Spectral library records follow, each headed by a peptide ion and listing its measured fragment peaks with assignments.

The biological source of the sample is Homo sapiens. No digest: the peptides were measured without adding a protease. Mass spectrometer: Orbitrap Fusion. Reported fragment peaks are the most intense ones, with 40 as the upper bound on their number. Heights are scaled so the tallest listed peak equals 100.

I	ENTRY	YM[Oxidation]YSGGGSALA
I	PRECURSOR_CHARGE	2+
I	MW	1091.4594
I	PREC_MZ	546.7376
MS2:
84.081 = 2
86.096 = 68 Imm-L/I
129.102 = 4
136.075 = 28 Imm-Y
157.133 = 3
185.128 = 3 y2-18
203.139 = 15 y2
230.081 = 10
234.145 = 2
249.160 = 28
277.155 = 17
311.106 = 10 b2
348.189 = 4
390.239 = 5
409.225 = 2
459.220 = 2
461.276 = 4
474.170 = 3 b3
477.230 = 4
493.208 = 2
633.321 = 17
704.358 = 19
732.268 = 2 b7
783.277 = 3
801.287 = 22 b8-18
808.327 = 4
817.441 = 51
819.298 = 9 b8
826.334 = 5 b9-64
854.312 = 4
872.324 = 45 b9-18
890.334 = 100 b9
1003.420 = 52 b10
1025.648 = 11
1027.654 = 10
1074.457 = 7
1074.610 = 3
1091.647 = 76
1343.596 = 3
1430.613 = 5
Certainty: very high, 99%